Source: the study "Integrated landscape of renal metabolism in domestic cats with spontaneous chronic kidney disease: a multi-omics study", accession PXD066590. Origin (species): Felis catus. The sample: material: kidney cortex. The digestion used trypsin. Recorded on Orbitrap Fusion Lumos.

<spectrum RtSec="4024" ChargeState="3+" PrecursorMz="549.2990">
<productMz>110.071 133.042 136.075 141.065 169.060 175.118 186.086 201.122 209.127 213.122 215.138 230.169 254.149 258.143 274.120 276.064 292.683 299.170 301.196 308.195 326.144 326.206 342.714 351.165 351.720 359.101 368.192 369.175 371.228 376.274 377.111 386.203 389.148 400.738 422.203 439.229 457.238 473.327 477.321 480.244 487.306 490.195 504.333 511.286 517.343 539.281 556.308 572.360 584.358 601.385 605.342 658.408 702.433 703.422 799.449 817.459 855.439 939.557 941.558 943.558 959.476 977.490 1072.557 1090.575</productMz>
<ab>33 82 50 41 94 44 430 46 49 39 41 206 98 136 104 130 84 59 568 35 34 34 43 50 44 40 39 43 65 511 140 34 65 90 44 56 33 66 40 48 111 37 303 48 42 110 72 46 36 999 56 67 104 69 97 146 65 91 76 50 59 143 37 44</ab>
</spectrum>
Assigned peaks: y1 +K[TMT6plex] at 376.274; y2 +Q at 504.333; y3 +P at 601.385; y3^2 at 301.196; y4 +T at 702.433; y4^2 at 351.720; y5 +D at 817.459; y6 +C[Carbamidomethyl] at 977.490; y7 +I at 1090.575; b2 +AN at 186.086; b3 +I at 299.170; b4 +S at 386.203; b5 +A at 457.238; b6 +V at 556.308; y2-17 at 487.306; y3-17 at 584.358; y3-17^2 at 292.683; y4-18^2 at 342.714; y5-18 at 799.449; y6-18 at 959.476; y6-18^2 at 480.244; y7-18 at 1072.557; b2-17 at 169.060; b4-18 at 368.192; b4-17 at 369.175; b5-18 at 439.229; b6-17 at 539.281; internal-IS at 201.122; internal-SAV at 258.143; internal-IC[Carbamidomethyl] at 274.120; internal-C[Carbamidomethyl]D at 276.064; internal-C[Carbamidomethyl]DT-18 at 359.101; internal-ISAV at 371.228; internal-C[Carbamidomethyl]DT at 377.111; internal-IC[Carbamidomethyl]D at 389.148; internal-IC[Carbamidomethyl]DT at 490.195; Imm-C(cam) at 133.042; intact tag at 230.169
Best match: ANISAVIC[Carbamidomethyl]DTPQK[TMT6plex] (prob. 99%)
Elemental formula: C67[13C]4H121N18[15N]O23S | Monoisotopic mass: 1644.8708 Da | Precursor mass error: +2.7 ppm | Backbone bonds with an ion: 11 of 12 | Source protein: Long-chain-fatty-acid--CoA ligase (ACSL5, A0ABI7W132) | Neutral mass: 1644.875 Da